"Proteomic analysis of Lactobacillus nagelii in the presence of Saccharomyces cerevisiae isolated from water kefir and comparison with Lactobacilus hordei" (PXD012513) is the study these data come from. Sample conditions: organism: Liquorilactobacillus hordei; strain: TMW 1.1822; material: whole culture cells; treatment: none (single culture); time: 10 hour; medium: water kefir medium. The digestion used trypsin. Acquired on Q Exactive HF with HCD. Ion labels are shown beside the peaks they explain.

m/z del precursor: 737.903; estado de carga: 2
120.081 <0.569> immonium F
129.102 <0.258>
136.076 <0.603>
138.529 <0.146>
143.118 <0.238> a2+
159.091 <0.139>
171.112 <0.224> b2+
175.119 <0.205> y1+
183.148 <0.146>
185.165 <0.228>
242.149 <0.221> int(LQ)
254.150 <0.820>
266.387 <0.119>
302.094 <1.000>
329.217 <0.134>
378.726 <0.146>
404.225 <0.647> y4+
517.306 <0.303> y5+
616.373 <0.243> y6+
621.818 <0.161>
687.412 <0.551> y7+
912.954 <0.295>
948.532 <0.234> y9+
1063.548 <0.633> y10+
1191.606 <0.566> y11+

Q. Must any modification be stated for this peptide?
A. No, none.

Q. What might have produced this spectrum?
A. {"GILQDNFAVIGTAR": "99%"}

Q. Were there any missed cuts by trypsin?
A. No, none.

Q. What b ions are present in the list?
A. b2.

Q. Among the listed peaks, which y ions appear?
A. y1, y4, y5, y6, y7, y9, y10 and y11.